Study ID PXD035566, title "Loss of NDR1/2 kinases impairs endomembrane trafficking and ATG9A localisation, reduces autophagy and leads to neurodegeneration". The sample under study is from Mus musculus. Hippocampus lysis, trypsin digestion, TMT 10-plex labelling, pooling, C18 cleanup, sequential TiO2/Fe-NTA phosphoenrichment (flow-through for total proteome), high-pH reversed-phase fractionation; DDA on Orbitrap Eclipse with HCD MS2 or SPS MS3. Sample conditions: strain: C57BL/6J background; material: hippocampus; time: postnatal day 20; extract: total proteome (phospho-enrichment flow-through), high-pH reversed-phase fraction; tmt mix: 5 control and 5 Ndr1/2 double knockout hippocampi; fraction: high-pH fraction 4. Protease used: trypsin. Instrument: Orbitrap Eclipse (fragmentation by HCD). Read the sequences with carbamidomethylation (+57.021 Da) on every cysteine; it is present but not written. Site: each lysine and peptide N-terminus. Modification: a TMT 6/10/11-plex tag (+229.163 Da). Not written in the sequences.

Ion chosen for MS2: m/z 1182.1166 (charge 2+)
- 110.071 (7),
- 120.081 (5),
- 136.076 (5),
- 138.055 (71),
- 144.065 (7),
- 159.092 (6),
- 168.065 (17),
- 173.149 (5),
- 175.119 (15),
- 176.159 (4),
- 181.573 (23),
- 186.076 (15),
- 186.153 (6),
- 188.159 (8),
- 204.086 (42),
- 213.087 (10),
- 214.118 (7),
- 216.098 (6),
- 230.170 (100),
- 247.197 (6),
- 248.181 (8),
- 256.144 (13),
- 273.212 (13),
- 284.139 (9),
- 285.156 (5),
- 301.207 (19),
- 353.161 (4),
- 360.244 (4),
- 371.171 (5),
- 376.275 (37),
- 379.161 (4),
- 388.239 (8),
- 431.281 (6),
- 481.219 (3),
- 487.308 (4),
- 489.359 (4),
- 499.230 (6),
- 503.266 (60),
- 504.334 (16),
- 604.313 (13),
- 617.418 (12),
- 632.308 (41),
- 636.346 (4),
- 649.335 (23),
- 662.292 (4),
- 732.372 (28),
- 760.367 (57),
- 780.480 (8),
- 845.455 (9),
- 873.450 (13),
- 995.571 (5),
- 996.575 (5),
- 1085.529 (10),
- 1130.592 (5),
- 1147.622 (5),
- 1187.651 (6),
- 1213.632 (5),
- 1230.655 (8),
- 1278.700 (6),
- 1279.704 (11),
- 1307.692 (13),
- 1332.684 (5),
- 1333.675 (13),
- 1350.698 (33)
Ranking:
1. ASDEQIPDPWSQYLQK: confident, 99%
Theoretical neutral mass: 2362.2211 Da
Intensity explained: 54%
Bond coverage: 12 of 15
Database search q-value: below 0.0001
Protein: Trafficking protein particle complex 8 (Trappc8, A0A286YCX6)
Location: 236-251
Peak annotations:
m/z 376.28: y1
m/z 504.33: y2
m/z 617.42: y3
m/z 780.48: y4
m/z 995.57: y6
m/z 1278.70: y8
m/z 301.21: b1
m/z 388.24: b2
m/z 503.27: b3
m/z 632.31: b4
m/z 760.37: b5
m/z 873.45: b6
m/z 1085.53: b8
m/z 487.31: y2-NH3
m/z 273.21: a1
m/z 360.24: a2
m/z 604.31: a4
m/z 732.37: a5
m/z 845.46: a6
m/z 353.16: internal PWS-H2O
m/z 371.17: internal PWS
m/z 379.16: internal SQY
m/z 499.23: internal PWSQ
m/z 662.29: internal PWSQY
m/z 136.08: immonium Y
m/z 159.09: immonium W
m/z 230.17: intact tag
m/z 996.58: y6+i